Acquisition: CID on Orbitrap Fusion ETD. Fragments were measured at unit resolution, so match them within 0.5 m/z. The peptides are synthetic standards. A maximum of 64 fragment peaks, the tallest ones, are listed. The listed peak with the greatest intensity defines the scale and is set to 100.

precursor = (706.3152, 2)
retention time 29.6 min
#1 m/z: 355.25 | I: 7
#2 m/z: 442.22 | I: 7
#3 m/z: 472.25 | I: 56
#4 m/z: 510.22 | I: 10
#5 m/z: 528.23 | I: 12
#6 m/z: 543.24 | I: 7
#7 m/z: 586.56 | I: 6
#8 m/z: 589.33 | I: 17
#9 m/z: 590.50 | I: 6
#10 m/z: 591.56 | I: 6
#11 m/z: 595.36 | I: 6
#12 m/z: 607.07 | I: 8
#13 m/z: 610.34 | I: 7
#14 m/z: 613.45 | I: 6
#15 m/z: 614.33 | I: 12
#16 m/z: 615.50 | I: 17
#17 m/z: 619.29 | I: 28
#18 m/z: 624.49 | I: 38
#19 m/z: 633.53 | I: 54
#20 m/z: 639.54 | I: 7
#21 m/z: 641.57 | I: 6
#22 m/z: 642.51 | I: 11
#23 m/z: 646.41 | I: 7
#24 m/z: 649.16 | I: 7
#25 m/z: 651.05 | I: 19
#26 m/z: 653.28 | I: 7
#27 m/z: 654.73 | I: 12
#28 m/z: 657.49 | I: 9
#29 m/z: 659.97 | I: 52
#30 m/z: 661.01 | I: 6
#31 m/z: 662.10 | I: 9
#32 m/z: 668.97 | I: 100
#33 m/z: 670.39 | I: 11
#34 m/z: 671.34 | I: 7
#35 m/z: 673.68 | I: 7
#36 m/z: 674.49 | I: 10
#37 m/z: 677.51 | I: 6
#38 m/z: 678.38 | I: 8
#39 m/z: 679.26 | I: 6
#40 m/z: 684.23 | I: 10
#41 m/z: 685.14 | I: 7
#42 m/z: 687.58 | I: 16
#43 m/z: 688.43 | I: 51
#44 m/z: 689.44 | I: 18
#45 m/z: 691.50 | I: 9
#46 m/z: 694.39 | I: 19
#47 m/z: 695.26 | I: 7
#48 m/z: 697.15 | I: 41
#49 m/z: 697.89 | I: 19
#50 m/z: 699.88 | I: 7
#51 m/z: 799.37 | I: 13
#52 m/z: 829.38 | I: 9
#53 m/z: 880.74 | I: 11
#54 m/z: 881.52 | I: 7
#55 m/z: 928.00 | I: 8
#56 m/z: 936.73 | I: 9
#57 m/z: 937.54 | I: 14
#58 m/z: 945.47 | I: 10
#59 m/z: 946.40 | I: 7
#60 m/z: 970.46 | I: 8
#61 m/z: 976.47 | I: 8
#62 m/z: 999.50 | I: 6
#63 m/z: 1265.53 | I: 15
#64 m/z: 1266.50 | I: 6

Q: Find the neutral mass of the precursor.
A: 1410.616 Da, from (m/z − 1.00728) × 2.

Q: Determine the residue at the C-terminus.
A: Glycine (G)

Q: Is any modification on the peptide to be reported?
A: No, none to report.

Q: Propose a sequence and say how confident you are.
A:
1. GGFSSFSQATHSAAG	99%

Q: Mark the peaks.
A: y5+ (442.22), y6+ (543.24), y7+ (614.33), b13++ (633.53), b14++ or y14-H2O++ (668.97), b7+ (670.39), p-H2O++ (697.15), y9+ (829.38), b10+ (970.46), y10+ (976.47), b13+ (1265.53), b13+ 13C (1266.50)

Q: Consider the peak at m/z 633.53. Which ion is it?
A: At m/z 633.53: b13++, corresponding to the first 13 residues (GGFSSFSQATHSA), charge 2+.

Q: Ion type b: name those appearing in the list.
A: b7, b10 and b13.

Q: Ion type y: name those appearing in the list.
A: y5, y6, y7, y9 and y10.